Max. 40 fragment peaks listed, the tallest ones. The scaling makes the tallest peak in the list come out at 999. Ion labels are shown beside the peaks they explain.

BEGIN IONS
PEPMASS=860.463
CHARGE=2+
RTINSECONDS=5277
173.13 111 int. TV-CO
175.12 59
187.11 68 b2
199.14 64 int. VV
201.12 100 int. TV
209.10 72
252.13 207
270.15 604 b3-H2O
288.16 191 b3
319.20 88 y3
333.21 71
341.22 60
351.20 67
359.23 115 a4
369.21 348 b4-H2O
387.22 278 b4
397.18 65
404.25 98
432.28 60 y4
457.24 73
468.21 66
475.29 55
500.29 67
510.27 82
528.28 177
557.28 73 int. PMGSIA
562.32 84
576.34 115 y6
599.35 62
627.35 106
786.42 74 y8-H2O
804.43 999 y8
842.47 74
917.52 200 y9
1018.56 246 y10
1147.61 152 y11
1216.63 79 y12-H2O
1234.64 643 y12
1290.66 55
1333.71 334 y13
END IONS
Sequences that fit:
  VSTVVSETLPMGSIATK [99%]
Modifications: none; Elemental formula: C74H130N18O26S; Intensity explained: 76%; Residues the ladder does not order: V1-S2, P10-M11, G12-S13, A15-K17

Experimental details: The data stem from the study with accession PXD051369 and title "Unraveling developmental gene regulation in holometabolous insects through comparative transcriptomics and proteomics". Organism: Bombyx mori. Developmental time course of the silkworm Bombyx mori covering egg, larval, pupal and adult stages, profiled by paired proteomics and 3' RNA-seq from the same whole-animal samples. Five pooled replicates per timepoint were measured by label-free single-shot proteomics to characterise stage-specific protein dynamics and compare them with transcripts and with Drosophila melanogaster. Conditions of this sample: material: whole animal; time: pupa, day 3 post-pupation; stage: pupa. The proteins had been digested by trypsin. For these measurements the instrument was Orbitrap Exploris 480 and fragmentation was done by HCD.